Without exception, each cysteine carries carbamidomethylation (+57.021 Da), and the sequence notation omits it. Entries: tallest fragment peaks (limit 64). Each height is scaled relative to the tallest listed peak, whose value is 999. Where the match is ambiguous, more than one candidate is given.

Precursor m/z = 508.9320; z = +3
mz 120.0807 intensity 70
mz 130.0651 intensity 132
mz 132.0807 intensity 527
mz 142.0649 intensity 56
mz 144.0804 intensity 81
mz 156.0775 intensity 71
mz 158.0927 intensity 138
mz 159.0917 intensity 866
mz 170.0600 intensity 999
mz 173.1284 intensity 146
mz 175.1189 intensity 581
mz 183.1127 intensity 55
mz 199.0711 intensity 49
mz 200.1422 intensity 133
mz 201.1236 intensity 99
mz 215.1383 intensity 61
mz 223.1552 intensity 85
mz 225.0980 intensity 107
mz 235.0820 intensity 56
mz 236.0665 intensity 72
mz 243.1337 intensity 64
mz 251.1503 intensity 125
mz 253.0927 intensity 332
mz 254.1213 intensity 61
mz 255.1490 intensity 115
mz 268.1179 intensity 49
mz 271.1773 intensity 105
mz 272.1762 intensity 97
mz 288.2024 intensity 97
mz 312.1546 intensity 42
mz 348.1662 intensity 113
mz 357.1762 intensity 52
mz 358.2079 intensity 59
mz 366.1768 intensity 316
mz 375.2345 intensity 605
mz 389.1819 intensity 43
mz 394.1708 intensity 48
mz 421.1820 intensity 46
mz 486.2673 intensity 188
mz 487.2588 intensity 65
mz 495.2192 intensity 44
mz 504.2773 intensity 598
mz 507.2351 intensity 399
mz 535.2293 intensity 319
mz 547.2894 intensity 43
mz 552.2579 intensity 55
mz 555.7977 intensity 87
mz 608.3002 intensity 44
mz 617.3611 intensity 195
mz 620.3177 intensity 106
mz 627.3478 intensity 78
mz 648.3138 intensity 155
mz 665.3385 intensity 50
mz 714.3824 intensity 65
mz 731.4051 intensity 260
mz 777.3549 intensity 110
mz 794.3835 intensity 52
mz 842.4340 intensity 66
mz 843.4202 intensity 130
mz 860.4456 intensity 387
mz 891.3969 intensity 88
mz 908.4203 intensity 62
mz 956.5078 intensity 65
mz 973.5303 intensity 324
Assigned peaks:
* 175.12 = y1
* 288.20 = y2
* 375.23 = y3
* 504.28 = y4
* 617.36 = y5
* 731.41 = y6
* 860.45 = y7
* 973.53 = y8
* 555.80 = y9²⁺
* 552.26 = b4
* 665.34 = b5
* 794.38 = b6
* 908.42 = b7
* 158.09 = y1-NH3
* 271.18 = y2-NH3
* 358.21 = y3-NH3
* 486.27 = y4-H2O
* 714.38 = y6-NH3
* 842.43 = y7-H2O
* 843.42 = y7-NH3
* 956.51 = y8-NH3
* 547.29 = y9-NH3²⁺
* 891.40 = b7-NH3
* 272.18 = a2
* 173.13 = internal SL-CO
* 183.11 = internal SL-H2O
* 201.12 = internal SL
* 215.14 = internal LE-CO
* 223.16 = internal HL-CO
* 225.10 = internal DH-CO
* 243.13 = internal LE
* 251.15 = internal HL
* 253.09 = internal DH
* 357.18 = internal LEN
* 366.18 = internal LDH
* 495.22 = internal DHLE
* 159.09 = immonium W
Peptide: WLDHLENLESLR
Confidence: 99%
Elemental formula: C68H105N19O21
Monoisotopic mass: 1523.7732 Da
Precursor mass error: +0.6 ppm
Intensity explained: 63%
From protein: Protein translocase subunit SecA (secA, Q73LG6)
Protein's organism: Treponema denticola

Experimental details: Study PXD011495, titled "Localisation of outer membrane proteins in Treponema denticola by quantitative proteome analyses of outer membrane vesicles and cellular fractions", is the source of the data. The analysed material came from Treponema denticola ATCC 35405. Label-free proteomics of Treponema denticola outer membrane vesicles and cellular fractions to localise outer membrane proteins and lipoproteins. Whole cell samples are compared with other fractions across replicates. The sample: strain: ATCC 35405. The proteins were cleaved with trypsin. Spectra from Q Exactive.